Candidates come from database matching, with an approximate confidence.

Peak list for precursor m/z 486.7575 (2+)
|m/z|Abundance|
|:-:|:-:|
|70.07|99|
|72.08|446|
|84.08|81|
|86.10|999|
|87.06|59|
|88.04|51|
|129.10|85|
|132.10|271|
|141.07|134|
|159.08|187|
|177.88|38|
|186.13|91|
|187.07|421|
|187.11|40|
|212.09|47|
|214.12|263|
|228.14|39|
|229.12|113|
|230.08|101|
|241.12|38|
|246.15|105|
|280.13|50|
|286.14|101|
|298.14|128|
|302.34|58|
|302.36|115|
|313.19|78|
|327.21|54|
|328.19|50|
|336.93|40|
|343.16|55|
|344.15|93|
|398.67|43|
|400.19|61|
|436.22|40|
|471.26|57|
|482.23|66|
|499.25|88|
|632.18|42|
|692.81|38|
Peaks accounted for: 132.10 y1 +L, 246.15 y2 +N, 187.07 b2 +GE, 286.14 b3 +V, 400.19 b4 +N, 499.25 b5 +V, 228.14 y2-H2O, 229.12 y2-NH3, 343.16 y3-H2O, 344.15 y3-NH3, 482.23 b5-NH3, 159.08 a2, 471.26 a5, 186.13 internal VN-CO, 214.12 internal VN, 230.08 internal DN, 313.19 internal VNV, 327.21 internal NVL, 328.19 internal VLD, 72.08 Imm-V, 86.10 Imm-L/I, 87.06 Imm-N, 88.04 Imm-D
Candidate: GEVNVLDNL
ID confidence: 99%
Calculated monoisotopic mass: 971.4924 Da | Precursor error: +8.3 ppm | Share of listed intensity explained: 78% | Cleavages seen: 6 of 8 | Protein: E3 ubiquitin-protein ligase TRIM22 (TRIM22, Q8IYM9) | Residues: 208-216 | Observed mass: 971.500 Da | Residues whose order the peaks leave open: G1-E2, L6-D7

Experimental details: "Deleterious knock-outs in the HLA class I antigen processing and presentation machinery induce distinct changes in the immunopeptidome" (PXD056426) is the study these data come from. In terms of species, the sample is from Homo sapiens. Sample details: strain: HAP1; material: cultured cells; extract: HLA class I immunopeptides (W6/32 immunoprecipitation). Take into account that no protease digestion was applied to these peptides. Precursors were fragmented using HCD; instrument: Q Exactive HF.